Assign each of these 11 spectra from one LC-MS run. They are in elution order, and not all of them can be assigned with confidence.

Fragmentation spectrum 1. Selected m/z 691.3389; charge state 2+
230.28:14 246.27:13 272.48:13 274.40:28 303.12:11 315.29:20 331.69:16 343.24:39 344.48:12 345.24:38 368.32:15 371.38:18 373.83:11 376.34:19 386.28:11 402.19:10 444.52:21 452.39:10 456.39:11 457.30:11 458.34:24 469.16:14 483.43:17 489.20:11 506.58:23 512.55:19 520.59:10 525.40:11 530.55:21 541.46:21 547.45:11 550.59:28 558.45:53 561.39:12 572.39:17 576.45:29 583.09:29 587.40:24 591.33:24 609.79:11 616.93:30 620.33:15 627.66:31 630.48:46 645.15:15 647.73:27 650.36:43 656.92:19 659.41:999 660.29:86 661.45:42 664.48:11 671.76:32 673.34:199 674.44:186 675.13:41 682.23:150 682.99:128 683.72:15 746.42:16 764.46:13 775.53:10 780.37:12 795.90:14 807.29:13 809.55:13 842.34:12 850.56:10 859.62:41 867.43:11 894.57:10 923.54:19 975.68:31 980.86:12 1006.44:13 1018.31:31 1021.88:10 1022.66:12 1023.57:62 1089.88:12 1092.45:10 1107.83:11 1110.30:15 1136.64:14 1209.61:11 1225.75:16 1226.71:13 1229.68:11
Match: not identified

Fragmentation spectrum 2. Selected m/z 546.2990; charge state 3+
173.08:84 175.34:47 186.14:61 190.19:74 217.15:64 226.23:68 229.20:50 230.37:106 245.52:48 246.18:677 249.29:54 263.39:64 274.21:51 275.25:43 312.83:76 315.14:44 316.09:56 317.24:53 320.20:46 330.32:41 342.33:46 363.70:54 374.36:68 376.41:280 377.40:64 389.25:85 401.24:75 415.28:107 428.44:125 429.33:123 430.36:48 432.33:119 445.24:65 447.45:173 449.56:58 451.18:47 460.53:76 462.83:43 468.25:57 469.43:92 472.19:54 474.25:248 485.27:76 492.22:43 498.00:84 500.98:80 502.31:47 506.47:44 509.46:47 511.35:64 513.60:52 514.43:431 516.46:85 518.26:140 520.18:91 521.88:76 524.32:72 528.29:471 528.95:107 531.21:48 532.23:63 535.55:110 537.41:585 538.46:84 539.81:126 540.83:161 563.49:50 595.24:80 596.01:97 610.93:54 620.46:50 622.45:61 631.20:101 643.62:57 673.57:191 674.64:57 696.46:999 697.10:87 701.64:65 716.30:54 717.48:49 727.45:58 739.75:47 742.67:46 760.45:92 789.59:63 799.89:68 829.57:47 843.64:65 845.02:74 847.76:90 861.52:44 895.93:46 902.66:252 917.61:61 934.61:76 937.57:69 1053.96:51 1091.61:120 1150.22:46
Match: unidentified

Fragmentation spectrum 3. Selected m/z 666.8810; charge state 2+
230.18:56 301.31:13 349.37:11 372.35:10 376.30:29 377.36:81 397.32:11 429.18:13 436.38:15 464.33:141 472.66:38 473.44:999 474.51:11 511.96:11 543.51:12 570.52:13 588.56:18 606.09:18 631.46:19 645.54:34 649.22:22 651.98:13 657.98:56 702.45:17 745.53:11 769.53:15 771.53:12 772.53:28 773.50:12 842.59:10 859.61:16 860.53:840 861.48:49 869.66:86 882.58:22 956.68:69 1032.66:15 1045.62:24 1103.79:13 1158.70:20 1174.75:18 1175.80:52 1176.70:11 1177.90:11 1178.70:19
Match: (+229.16)-FSPPSDPK(+229.16) (prob. 0.99)
Ions assigned:
376.30 y1
377.36 b1
464.33 b2
473.44 y2
474.51 y2 M+1
657.98 precursor-H2O++
745.53 b5
772.53 y5
773.50 y5 M+1
860.53 b6
861.48 b6 M+1
869.66 y6
956.68 y7

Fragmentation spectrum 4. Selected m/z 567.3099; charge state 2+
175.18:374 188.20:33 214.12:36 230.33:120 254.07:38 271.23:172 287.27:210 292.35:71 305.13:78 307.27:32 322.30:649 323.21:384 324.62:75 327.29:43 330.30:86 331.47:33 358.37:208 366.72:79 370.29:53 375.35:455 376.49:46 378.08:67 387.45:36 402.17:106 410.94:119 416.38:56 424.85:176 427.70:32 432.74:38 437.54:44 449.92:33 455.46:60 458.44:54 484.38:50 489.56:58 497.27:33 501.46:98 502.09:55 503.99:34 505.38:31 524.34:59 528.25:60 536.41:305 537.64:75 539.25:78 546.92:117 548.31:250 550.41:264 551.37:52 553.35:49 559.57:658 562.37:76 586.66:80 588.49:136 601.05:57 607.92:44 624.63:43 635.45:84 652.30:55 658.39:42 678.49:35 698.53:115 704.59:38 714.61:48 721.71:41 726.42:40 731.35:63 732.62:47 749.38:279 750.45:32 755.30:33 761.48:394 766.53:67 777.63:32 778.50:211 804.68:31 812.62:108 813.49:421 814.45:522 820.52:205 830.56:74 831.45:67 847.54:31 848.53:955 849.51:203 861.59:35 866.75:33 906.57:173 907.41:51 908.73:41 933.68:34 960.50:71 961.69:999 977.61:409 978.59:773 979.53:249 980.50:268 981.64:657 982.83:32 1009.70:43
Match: unidentified

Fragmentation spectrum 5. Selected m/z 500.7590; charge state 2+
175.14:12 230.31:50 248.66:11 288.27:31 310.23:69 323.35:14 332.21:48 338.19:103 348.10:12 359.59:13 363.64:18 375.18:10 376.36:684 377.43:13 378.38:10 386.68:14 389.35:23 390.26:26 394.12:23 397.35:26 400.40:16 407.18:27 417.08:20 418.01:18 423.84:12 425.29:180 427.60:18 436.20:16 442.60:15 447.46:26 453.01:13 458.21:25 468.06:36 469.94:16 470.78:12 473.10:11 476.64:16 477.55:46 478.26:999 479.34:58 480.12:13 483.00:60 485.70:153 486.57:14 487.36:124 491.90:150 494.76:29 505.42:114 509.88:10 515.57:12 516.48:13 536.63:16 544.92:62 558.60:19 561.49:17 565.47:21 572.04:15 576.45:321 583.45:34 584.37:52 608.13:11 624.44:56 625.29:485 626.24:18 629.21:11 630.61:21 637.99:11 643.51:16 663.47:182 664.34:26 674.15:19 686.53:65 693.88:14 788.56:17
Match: not identified

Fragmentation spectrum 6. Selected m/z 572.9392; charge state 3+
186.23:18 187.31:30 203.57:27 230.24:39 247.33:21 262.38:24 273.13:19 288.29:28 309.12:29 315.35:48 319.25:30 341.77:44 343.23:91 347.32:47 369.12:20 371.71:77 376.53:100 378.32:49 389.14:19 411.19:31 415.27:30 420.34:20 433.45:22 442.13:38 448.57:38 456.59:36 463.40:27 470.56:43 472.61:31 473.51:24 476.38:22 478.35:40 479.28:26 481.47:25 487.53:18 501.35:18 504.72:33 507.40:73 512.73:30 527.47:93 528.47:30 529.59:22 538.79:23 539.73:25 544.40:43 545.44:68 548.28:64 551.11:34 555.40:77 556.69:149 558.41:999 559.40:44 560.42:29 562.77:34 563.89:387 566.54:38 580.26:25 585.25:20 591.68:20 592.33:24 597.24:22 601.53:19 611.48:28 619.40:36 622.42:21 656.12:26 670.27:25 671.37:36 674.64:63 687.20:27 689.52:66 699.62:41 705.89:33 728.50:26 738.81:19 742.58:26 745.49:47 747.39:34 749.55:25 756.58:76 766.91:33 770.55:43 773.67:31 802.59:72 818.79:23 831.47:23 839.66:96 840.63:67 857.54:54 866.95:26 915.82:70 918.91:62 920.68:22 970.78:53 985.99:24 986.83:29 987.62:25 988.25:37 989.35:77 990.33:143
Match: no reliable match

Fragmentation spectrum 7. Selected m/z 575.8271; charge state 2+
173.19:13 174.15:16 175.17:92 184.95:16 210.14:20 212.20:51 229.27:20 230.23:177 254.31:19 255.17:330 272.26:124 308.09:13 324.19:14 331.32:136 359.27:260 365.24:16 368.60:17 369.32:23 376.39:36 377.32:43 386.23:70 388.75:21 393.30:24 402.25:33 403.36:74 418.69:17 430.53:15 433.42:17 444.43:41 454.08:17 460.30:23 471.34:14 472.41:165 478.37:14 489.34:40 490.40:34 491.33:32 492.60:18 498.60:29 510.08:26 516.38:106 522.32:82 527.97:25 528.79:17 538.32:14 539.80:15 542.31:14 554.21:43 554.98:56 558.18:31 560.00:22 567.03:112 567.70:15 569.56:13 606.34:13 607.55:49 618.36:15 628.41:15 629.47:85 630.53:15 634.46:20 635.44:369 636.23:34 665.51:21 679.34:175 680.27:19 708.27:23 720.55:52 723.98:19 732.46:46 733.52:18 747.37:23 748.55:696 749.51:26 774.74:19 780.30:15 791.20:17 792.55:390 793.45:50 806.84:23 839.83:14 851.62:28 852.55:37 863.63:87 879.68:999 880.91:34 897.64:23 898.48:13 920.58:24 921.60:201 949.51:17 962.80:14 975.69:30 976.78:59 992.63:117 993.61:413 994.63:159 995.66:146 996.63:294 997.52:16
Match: (+229.16)-ELYIMPR (prob. 0.99)
Ions assigned:
175.17 y1
272.26 y2
331.32 a1
359.27 b1
386.23 y3-NH3
403.36 y3
444.43 a2
472.41 b2
516.38 y4
567.03 precursor-H2O++
607.55 a3
635.44 b3
679.34 y5
680.27 y5 M+1
720.55 a4
748.55 b4
749.51 b4 M+1
792.55 y6
793.45 y6 M+1
851.62 a5
879.68 b5

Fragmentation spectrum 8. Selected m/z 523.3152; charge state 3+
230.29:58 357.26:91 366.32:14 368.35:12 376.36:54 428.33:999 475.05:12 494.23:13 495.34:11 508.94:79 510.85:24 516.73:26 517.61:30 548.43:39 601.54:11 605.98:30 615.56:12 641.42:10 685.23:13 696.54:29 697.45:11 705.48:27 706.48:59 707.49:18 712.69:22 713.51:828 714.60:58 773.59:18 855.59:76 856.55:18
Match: no confident match

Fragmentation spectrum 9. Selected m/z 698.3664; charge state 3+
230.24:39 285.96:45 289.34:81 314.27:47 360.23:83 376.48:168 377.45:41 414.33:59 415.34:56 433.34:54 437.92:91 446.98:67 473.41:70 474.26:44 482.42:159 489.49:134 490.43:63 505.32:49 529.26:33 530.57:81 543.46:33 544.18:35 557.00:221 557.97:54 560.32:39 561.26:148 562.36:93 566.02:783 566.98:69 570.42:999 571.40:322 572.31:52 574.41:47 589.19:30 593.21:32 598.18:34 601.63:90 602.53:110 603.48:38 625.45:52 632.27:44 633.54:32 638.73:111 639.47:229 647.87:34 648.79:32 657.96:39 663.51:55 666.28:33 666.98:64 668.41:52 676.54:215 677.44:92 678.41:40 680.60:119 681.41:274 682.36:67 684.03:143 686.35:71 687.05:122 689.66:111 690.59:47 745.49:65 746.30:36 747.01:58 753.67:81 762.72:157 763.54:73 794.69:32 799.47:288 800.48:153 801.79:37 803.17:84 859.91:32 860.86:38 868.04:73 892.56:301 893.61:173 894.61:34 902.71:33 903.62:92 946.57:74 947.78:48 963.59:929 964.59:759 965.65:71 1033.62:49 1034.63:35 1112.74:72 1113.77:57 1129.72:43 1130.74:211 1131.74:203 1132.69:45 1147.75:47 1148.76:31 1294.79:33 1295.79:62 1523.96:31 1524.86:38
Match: (+229.16)-ALDFSEAPSFTQPLANR (prob. 0.99)
Ions assigned:
289.34 y2
360.23 y3
414.33 b2
473.41 y4
482.42 b7++
557.00 y10-H2O++
566.02 y10++
570.42 y5
571.40 y5 M+1
574.41 b9++
601.63 y11++
647.87 b10++
676.54 b4
677.44 b4 M+1
681.41 y6-NH3
682.36 y6-NH3 M+1
689.66 b11-H2O++
745.49 b5-H2O
746.30 b5-H2O M+1
753.67 b12-H2O++
762.72 b12++
799.47 y7
800.48 y7 M+1
892.56 b6
893.61 b6 M+1
946.57 y8
963.59 b7
1033.62 y9
1034.63 y9 M+1
1130.74 y10
1147.75 b9
1148.76 b9 M+1
1294.79 b10
1523.96 b12

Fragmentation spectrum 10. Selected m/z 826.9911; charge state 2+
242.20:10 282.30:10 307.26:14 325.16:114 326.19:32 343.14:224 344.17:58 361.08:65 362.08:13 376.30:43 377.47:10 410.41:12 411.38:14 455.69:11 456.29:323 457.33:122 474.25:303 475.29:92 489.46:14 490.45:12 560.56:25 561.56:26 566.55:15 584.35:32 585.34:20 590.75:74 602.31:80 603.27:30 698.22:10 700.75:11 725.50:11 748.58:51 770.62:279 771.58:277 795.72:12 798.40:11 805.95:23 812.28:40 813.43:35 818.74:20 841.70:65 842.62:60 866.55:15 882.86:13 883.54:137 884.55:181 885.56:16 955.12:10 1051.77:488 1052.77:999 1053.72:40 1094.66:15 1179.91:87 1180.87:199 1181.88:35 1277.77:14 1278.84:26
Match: unassigned

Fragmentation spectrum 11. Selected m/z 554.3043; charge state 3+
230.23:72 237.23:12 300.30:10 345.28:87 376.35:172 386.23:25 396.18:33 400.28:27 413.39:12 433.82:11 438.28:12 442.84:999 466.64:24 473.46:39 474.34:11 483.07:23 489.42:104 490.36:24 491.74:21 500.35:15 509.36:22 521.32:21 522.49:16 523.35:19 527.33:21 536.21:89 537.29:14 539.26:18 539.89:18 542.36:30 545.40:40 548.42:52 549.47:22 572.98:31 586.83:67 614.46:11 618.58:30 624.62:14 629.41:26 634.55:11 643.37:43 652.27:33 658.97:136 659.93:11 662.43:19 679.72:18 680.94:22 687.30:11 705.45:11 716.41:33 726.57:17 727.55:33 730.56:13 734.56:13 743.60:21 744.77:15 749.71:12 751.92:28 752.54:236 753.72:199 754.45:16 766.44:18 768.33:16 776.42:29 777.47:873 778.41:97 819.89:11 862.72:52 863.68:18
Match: unknown

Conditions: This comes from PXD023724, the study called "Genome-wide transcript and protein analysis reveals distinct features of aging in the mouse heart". Organism(s): Mus musculus. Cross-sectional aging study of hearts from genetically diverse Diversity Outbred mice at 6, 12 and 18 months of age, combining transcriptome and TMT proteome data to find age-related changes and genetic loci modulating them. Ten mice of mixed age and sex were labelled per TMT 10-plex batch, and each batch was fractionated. Whole hearts lysed in SDS buffer, reduced/alkylated, methanol/chloroform precipitated, Lys-C/trypsin digested, TMT 10-plex labelled, basic reversed-phase fractionated into 24 fractions, LC-MS/MS on Orbitrap Fusion. Recorded for this sample: strain: Diversity Outbred; material: heart; mixed in run: 10 mice of ages 6, 12 and 18 months, both sexes. The proteins were cleaved with trypsin. Instrument: Orbitrap Fusion, CID. Fragment tolerance: 0.5 m/z.